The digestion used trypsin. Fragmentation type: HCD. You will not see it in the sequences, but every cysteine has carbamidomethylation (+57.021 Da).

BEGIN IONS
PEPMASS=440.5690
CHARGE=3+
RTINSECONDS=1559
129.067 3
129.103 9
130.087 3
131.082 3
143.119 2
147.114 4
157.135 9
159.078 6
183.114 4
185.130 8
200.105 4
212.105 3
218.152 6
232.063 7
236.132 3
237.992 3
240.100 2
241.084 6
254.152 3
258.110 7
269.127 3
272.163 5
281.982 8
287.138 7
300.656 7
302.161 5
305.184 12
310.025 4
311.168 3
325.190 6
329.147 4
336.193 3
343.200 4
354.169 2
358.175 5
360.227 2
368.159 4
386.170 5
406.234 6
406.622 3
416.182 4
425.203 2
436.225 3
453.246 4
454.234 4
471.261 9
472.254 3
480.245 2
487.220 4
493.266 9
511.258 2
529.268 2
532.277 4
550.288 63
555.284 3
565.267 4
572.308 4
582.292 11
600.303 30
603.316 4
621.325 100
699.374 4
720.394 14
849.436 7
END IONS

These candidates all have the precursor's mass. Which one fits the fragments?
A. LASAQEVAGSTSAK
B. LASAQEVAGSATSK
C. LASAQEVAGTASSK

A, which is LASAQEVAGSTSAK. The counts of b and y ions that match are 16 for A, 14 for B and 13 for C.

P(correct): 0.99
Annotated peaks: {"y7+": 621.325, "y6+": 550.288, "b6+": 600.303, "y8+": 720.394, "y3+": 305.184, "b6-H2O+": 582.292, "y5+": 493.266, "a2+": 157.135, "y1-H2O+": 129.103, "b5+": 471.261, "b2+": 185.130, "internal-SAQ": 287.138, "internal-QE": 258.110, "y9+": 849.436, "b4-H2O+": 325.190, "y4+": 406.234, "y2+": 218.152, "internal-AS": 159.078, "b3+": 272.163, "internal-ASAQ": 358.175, "y7-H2O++": 302.161, "y7-H2O+": 603.316, "b5-NH3+": 454.234, "internal-AQE": 329.147, "a6+": 572.308, "b4+": 343.200, "b7+": 699.374, "y1+": 147.114, "internal-SAQE": 416.182, "y6-H2O+": 532.277, "internal-AQ": 200.105, "b5-H2O+": 453.246, "internal-SAQ-H2O": 269.127, "internal-AS-CO": 131.082, "b3-H2O+": 254.152, "internal-AG": 129.067, "y1-NH3+": 130.087, "y7++": 311.168, "internal-QE-H2O": 240.100, "y10-H2O++": 480.245}